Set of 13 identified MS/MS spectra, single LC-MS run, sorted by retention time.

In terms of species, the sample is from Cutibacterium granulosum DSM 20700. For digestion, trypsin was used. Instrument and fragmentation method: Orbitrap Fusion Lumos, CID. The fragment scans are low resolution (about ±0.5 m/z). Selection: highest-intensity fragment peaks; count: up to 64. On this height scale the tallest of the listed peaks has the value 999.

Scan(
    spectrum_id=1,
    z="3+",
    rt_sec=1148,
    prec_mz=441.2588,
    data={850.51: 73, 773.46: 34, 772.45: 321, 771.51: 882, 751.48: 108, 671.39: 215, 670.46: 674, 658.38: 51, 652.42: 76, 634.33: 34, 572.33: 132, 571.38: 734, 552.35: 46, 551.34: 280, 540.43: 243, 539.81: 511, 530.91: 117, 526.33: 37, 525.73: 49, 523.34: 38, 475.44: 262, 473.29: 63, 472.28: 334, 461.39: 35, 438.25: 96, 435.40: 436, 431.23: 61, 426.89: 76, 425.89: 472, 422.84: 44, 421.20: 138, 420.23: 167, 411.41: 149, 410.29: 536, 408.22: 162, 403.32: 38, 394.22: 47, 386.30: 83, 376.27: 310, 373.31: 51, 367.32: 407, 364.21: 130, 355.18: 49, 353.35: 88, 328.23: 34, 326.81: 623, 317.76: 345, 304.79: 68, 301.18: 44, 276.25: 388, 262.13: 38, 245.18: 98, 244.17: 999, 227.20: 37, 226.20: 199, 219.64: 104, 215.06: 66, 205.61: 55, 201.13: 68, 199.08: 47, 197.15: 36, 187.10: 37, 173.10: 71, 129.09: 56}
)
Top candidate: RGSHITVVVEPK
Posterior probability: 99%
Competing matches: none found
Cleavages seen: 8 of 11
Species: Cutibacterium granulosum
Order taken from the database: R1-S3, P11-K12
Ion assignments: y3^2+ at 187.10, b2-NH3 at 197.15, b4^2+ at 219.64, y2-H2O at 226.20, y2 at 244.17, b5^2+ at 276.25, b3 at 301.18, b6^2+ at 326.81, y3-H2O at 355.18, b7-H2O^2+ at 367.32, y3 at 373.31, b7^2+ at 376.27, y7^2+ at 386.30, b4-H2O at 420.23, b8^2+ at 425.89, precursor-H2O^3+ at 435.40, b4 at 438.25, y4 at 472.28, y4 isotope at 473.29, b9^2+ at 475.44, a5 at 523.34, b10-H2O^2+ at 530.91, b10^2+ at 539.81, b5 at 551.34, b5 isotope at 552.35, y5 at 571.38, y5 isotope at 572.33, b6-H2O at 634.33, b6 at 652.42, y6 at 670.46, y6 isotope at 671.39, b7 at 751.48, y7 at 771.51, y7 isotope at 772.45, b8 at 850.51

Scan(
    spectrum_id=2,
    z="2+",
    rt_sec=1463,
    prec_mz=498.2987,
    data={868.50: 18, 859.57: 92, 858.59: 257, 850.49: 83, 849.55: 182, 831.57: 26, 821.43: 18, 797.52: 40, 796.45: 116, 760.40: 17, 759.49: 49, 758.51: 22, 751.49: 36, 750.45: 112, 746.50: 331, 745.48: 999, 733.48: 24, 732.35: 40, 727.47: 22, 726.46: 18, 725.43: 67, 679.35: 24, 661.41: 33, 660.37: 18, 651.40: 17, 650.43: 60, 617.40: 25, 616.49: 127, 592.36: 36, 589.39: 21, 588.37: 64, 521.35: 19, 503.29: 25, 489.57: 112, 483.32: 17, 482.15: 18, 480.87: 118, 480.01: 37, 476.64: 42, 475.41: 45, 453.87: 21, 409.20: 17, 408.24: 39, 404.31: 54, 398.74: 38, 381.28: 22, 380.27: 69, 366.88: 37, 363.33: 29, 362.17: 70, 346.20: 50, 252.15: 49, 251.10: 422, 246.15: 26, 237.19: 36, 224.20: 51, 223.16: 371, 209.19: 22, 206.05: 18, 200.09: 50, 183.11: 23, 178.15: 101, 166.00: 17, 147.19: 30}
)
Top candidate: HIEIVSAVK
Posterior probability: 99%
Competing matches: none found
Cleavages seen: 8 of 8
Species: Cutibacterium granulosum
Order taken from the database: none
Ion assignments: y1 at 147.19, a2 at 223.16, y2 at 246.15, b2 at 251.10, b3-H2O at 362.17, b3 at 380.27, b3 isotope at 381.28, y4 at 404.31, b4-H2O at 475.41, precursor-H2O^2+ at 489.57, y5 at 503.29, b5 at 592.36, y6 at 616.49, y6 isotope at 617.40, b6-H2O at 661.41, b6 at 679.35, y7-H2O at 727.47, y7 at 745.48, y7 isotope at 746.50, b7 at 750.45, b7 isotope at 751.49, b8-H2O at 831.57, b8 at 849.55, b8 isotope at 850.49, y8 at 858.59, y8 isotope at 859.57

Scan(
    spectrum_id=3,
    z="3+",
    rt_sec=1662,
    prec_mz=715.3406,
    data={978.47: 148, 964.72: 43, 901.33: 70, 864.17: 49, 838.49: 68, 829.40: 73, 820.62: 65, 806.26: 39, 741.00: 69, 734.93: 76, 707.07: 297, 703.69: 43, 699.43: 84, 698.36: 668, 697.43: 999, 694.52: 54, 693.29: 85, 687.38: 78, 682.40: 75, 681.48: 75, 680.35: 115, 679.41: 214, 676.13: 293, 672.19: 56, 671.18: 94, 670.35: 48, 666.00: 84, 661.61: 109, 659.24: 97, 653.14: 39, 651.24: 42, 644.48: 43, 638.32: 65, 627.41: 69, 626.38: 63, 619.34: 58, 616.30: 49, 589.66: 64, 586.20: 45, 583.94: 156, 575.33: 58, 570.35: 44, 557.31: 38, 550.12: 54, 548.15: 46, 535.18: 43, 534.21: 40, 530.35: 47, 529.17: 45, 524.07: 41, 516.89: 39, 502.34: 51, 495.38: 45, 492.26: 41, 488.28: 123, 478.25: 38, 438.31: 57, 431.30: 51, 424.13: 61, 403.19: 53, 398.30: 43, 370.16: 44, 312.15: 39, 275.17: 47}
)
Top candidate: SGAPRPGNNPFASSQGMGQQR
Posterior probability: 99%
Competing matches: none found
Cleavages seen: 7 of 20
Species: Cutibacterium granulosum
Order taken from the database: S1-R5, P6-A12, Q19-R21
Ion assignments: y3 at 431.30, y4 at 488.28, b12^2+ at 583.94, y5 at 619.34, y6-NH3 at 659.24, b14^2+ at 671.18, y6 at 676.13, y16^2+ at 838.49, y9 at 978.47

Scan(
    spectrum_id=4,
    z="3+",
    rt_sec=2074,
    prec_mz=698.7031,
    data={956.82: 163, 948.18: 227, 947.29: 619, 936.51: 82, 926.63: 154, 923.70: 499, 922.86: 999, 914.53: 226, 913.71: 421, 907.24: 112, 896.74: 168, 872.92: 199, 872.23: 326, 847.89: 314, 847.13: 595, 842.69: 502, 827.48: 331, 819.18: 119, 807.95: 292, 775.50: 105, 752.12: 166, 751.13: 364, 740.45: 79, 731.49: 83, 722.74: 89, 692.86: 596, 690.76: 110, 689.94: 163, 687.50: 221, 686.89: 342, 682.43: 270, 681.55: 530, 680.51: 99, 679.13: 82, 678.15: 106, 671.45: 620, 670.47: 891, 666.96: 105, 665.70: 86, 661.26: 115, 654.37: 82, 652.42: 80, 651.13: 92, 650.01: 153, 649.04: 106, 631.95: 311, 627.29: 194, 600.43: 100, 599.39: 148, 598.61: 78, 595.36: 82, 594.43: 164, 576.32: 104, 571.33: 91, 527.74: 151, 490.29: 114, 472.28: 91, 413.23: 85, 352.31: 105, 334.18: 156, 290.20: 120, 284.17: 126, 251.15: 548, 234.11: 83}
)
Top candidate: LHTELGFPTVTMHVNNRK
Posterior probability: 90%
Competing matches: none found
Cleavages seen: 8 of 17
Order taken from the database: E4-L5, P8-T11, M12-N16, R17-K18
Ion assignments: b2 at 251.15, b3-H2O at 334.18, b3 at 352.31, b5-H2O at 576.32, b5 at 594.43, b5 isotope at 595.36, b11^2+ at 598.61, y11^2+ at 649.04, y17^3+ at 661.26, precursor-H2O^3+ at 692.86, y12^2+ at 722.74, y13^2+ at 751.13, y15^2+ at 872.23, b16^2+ at 896.74, y16^2+ at 922.86

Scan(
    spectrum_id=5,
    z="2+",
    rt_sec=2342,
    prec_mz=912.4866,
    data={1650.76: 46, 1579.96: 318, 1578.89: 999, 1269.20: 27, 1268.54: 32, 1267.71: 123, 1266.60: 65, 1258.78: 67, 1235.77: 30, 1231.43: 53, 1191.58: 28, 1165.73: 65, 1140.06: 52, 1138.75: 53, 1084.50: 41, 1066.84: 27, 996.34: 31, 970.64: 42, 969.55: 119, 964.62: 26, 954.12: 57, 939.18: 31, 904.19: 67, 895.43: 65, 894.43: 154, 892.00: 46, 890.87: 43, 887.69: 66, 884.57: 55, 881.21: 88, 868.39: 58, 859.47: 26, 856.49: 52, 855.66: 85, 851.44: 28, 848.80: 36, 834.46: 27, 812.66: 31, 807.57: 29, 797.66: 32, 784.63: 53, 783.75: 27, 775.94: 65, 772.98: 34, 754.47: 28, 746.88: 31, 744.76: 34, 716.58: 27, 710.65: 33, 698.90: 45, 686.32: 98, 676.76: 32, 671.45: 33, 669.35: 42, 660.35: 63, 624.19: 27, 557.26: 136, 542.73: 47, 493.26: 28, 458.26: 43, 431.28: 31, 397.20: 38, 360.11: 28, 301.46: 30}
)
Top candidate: SGLAVTIGRPGEEPVDAR
Posterior probability: 90%
Competing matches: none found
Cleavages seen: 5 of 17
Order taken from the database: S1-V5, T6-R9, P10-E12, P14-D16, A17-R18
Ion assignments: y5 at 557.26, y6-NH3 at 669.35, a8 at 671.45, y6 at 686.32, y13^2+ at 698.90, b9 at 855.66, b9 isotope at 856.49, y9 at 969.55, y9 isotope at 970.64, b12 at 1138.75, y11-NH3 at 1165.73, b13 at 1267.71, b13 isotope at 1268.54, b16 at 1578.89, b16 isotope at 1579.96

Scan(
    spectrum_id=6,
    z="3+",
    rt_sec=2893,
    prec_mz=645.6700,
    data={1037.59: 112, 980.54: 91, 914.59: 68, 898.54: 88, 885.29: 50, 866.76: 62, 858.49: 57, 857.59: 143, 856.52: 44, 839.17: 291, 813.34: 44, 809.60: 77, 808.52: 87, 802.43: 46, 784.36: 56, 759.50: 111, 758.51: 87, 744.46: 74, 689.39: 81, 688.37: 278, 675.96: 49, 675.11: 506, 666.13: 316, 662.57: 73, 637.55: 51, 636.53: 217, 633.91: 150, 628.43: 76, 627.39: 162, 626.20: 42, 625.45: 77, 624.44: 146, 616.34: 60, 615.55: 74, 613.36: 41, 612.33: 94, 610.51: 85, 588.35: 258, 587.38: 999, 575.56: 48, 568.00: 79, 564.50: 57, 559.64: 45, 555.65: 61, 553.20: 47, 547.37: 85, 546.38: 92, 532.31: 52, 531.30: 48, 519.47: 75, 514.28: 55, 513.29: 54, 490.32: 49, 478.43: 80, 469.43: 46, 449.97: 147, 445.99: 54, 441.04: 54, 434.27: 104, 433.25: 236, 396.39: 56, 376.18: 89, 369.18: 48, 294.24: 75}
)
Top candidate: IFHDVPVGDGPLTPTVDR
Posterior probability: 99%
Competing matches: none found
Cleavages seen: 10 of 17
Order taken from the database: I1-D4, P6-V7, T15-R18
Ion assignments: y5^2+ at 294.24, b8^2+ at 433.25, y8^2+ at 449.97, y9^2+ at 478.43, y4 at 490.32, b4 at 513.29, b10^2+ at 519.47, y11^2+ at 564.50, b11^2+ at 568.00, y5 at 587.38, y5 isotope at 588.35, b5 at 612.33, b5 isotope at 613.36, b12^2+ at 624.44, y13^2+ at 662.57, b13-H2O^2+ at 666.13, b13^2+ at 675.11, y6 at 688.37, y6 isotope at 689.39, b7 at 808.52, y8 at 898.54, b9 at 980.54, b10 at 1037.59

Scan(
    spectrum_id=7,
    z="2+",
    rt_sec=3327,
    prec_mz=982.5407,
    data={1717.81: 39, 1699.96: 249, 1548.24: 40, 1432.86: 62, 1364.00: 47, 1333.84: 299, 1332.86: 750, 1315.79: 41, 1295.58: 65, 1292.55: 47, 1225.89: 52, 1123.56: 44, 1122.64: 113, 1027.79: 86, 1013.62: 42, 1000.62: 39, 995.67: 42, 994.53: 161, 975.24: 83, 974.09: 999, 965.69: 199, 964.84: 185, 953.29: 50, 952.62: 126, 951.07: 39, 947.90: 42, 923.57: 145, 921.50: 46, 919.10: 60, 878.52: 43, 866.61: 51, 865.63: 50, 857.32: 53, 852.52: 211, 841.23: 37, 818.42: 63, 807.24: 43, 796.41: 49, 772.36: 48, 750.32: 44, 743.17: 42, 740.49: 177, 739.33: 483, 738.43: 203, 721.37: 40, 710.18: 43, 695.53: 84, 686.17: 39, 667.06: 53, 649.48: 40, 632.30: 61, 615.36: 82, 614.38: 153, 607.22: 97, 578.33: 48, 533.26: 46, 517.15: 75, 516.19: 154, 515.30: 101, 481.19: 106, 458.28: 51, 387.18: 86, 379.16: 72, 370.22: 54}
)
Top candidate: QQFEVPIQAAIGSHVIAR
Posterior probability: 90%
Competing matches: none found
Cleavages seen: 8 of 17
Species: Cutibacterium granulosum
Order taken from the database: Q1-E4, P6-I7, G12-H14, V15-R18
Ion assignments: b3-NH3 at 387.18, y4 at 458.28, b4-H2O at 515.30, b4-NH3 at 516.19, b4 at 533.26, y5-NH3 at 578.33, b5-H2O at 614.38, b5 at 632.30, y13^2+ at 667.06, y7-H2O at 721.37, y7 at 739.33, y7 isotope at 740.49, y8 at 852.52, y9 at 923.57, b8-H2O at 952.62, y10 at 994.53, y10 isotope at 995.67, a9 at 1013.62, y11 at 1122.64, y11 isotope at 1123.56, y13-NH3 at 1315.79, y13 at 1332.86, y13 isotope at 1333.84

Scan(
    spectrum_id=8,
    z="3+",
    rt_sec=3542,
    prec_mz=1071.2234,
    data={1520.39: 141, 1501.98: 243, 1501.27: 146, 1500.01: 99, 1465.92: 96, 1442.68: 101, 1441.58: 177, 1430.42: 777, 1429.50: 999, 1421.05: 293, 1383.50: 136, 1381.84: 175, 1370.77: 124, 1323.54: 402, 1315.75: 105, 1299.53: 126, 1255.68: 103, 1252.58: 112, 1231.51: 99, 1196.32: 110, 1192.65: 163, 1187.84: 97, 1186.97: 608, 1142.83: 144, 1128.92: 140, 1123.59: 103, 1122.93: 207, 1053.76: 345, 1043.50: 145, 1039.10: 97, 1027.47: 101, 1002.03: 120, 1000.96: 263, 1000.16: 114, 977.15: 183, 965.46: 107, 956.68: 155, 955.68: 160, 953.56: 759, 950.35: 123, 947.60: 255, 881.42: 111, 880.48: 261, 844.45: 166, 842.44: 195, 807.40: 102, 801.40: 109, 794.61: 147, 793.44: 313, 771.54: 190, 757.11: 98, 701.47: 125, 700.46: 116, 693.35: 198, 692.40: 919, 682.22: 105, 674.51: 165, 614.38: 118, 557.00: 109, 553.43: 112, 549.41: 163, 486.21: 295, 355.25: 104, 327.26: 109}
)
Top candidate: LVAAPDGTDKPYLVFLQGGPGC[Carbamidomethyl]ESPRPTLR
Posterior probability: 90%
Competing matches: none found
Cleavages seen: 8 of 29
Order taken from the database: L1-A3, P5-D6, G7-D9, P11-Q17, G18-C22, E23-R26, P27-R30
Ion assignments: a4 at 327.26, b4 at 355.25, y4 at 486.21, y13^2+ at 692.40, y26^3+ at 953.56, y8 at 955.68, y27^3+ at 977.15, y20^2+ at 1122.93, b22^2+ at 1128.92, y21^2+ at 1186.97, y11-NH3 at 1252.58, y24^2+ at 1323.54, y13 at 1383.50, y26^2+ at 1429.50

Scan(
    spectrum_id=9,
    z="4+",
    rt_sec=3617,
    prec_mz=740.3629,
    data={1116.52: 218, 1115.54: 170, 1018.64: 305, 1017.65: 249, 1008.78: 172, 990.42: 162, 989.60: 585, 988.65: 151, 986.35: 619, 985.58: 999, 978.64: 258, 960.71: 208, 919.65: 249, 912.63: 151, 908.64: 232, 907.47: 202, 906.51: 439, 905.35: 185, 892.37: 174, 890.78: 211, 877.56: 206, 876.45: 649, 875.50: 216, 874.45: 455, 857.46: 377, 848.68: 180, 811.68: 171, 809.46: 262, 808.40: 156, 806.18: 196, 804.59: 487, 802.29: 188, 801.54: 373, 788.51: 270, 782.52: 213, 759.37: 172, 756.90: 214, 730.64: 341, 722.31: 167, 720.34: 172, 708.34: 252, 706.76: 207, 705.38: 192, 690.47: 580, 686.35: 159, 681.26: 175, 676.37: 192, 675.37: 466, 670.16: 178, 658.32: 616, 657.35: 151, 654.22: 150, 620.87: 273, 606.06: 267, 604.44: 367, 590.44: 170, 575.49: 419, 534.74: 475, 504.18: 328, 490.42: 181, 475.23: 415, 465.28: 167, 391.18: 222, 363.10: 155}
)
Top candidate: [Gln->pyro-Glu]-QAHALADWIPGVDPRPTHIYC[Carbamidomethyl]SPMSR
Posterior probability: 90%
Competing matches: none found
Cleavages seen: 11 of 25
Order taken from the database: Q1-A4, P10-G11, V12-D13, P14-R15, P16-T17, H18-S22, P23-R26
Ion assignments: b4 at 391.18, y4 at 490.42, b5 at 504.18, y13^3+ at 534.74, b6 at 575.49, b7 at 690.47, y6-NH3 at 720.34, y13^2+ at 801.54, b15^2+ at 806.18, b8 at 876.45, b8 isotope at 877.56, b17^2+ at 905.35, y15^2+ at 908.64, y17^2+ at 985.58, b9 at 989.60, b9 isotope at 990.42

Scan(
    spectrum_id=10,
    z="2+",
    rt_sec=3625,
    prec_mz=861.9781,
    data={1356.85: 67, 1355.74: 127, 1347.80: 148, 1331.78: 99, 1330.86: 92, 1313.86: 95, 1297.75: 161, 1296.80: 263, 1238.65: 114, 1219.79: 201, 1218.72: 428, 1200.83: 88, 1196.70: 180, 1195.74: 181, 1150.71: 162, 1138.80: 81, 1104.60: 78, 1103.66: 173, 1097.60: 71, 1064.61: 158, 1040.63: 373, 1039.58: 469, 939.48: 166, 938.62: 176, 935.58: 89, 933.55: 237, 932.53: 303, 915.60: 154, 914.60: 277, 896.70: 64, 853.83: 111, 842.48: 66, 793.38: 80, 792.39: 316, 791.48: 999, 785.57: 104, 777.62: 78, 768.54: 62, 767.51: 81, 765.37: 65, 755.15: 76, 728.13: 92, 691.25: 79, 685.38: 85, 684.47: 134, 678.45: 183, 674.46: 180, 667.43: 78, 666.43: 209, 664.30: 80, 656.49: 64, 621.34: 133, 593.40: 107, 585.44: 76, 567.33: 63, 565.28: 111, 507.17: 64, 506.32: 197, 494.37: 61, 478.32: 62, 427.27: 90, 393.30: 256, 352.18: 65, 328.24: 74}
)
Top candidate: TILVTGVTM[Oxidation]PTSIAFR
Posterior probability: 99%
Competing matches: none found
Cleavages seen: 11 of 15
Order taken from the database: T1-I2, P10-T11, A14-R16
Ion assignments: b3 at 328.24, y3 at 393.30, b4 at 427.27, y4 at 506.32, y4 isotope at 507.17, b6-H2O at 567.33, b6 at 585.44, y5 at 593.40, a7 at 656.49, b7-H2O at 666.43, b7 at 684.47, y14^2+ at 755.15, b8-H2O at 767.51, b8 at 785.57, y7 at 791.48, y7 isotope at 792.39, b9-H2O at 914.60, b9-H2O isotope at 915.60, b9 at 932.53, y8 at 938.62, y9 at 1039.58, y9 isotope at 1040.63, y10 at 1138.80, y11 at 1195.74, y12 at 1296.80, y12 isotope at 1297.75, b13 at 1330.86

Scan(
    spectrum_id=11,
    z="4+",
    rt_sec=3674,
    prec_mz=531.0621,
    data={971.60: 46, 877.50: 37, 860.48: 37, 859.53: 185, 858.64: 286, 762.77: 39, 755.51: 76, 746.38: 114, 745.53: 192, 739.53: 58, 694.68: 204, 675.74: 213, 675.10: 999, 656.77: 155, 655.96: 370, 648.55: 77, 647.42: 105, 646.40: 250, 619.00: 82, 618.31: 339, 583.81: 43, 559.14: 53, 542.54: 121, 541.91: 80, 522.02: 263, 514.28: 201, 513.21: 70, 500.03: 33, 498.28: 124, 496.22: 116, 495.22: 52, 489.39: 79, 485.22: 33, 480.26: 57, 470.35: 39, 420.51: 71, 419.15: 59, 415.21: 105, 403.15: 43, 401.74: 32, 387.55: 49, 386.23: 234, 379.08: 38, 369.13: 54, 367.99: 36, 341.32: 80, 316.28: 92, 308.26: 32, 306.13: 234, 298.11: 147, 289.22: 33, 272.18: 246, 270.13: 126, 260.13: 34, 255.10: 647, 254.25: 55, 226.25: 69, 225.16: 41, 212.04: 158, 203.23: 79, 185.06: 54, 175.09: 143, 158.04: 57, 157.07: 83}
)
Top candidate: VGLVEVHLFRPFPAAEIVK
Posterior probability: 99%
Competing matches: none found
Cleavages seen: 7 of 18
Order taken from the database: E5-H7, L8-R10, P11-A14, A15-K19
Ion assignments: b2 at 157.07, b3 at 270.13, y3-H2O or a4 at 341.32, b4 at 369.13, b5-H2O at 480.26, b14^3+ at 522.02, y16^3+ at 618.31, y17^3+ at 655.96, y18^3+ at 675.10, y12^2+ at 694.68, y9 at 971.60

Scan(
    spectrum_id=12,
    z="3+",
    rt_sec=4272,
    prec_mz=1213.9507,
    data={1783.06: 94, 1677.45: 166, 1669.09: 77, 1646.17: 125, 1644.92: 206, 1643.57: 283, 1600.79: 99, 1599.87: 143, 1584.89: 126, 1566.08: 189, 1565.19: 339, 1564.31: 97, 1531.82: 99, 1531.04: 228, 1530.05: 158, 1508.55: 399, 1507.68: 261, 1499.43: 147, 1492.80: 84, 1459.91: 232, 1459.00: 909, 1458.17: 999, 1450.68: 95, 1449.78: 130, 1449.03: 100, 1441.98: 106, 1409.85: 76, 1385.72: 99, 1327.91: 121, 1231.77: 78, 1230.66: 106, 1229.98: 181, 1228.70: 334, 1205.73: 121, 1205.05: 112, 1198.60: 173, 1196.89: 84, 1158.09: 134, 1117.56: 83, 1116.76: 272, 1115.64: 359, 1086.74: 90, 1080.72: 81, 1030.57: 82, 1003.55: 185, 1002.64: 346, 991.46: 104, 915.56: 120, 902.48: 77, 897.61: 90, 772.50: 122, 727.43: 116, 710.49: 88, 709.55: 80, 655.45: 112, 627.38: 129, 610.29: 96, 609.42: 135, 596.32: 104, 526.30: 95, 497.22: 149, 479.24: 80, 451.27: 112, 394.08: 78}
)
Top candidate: NGAISAIVPMVSHVDHTEHDAMVIITEQGIADLR
Posterior probability: 90%
Competing matches: none found
Cleavages seen: 10 of 33
Species: Cutibacterium granulosum
Order taken from the database: N1-I7, P9-H19, A21-M22, Q28-R34
Ion assignments: y8^2+ at 451.27, b6-NH3 at 497.22, b7-H2O at 609.42, b7 at 627.38, b8-NH3 at 709.55, y7 at 772.50, y9 at 1002.64, y9 isotope at 1003.55, y10 at 1115.64, y10 isotope at 1116.76, y11 at 1228.70, y12 at 1327.91, y26^2+ at 1458.17, y27^2+ at 1507.68, y14 at 1530.05, y15 at 1644.92

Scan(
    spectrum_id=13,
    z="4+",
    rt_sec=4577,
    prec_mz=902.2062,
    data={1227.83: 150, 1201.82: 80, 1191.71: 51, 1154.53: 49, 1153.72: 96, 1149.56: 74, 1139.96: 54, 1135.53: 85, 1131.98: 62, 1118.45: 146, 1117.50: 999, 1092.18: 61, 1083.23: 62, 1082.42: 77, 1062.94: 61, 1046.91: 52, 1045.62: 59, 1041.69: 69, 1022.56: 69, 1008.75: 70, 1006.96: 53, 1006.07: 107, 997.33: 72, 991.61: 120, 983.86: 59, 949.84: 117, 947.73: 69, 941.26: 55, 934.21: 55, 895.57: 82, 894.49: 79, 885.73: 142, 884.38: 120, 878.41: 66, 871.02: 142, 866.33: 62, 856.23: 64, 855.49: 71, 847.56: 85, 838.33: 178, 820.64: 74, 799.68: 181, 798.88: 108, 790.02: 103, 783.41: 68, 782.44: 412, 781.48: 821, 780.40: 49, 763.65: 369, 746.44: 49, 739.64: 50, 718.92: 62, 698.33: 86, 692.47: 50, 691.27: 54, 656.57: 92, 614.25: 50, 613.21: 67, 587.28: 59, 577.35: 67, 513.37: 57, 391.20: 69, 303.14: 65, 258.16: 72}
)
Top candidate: AGEPDDLWLRPEIFEQLATLSSDGALPGDHVTR
Posterior probability: 90%
Competing matches: none found
Cleavages seen: 10 of 32
Species: Cutibacterium granulosum
Order taken from the database: A1-L7, L9-R10, P11-Q16, T19-S21, S22-D23, G24-A25, P27-R33
Ion assignments: y7^2+ at 391.20, b10^2+ at 577.35, y13^2+ or y19^3+ at 656.57, b7 at 698.33, y15^2+ at 763.65, y7 at 781.48, y7 isotope at 782.44, y16-H2O^2+ at 790.02, y16^2+ at 798.88, y17^2+ at 855.49, b8-H2O at 866.33, b8 at 884.38, y8 at 894.49, y10 at 1022.56, b10-H2O at 1135.53, b10 at 1153.72, b10 isotope at 1154.53, b21^2+ at 1191.71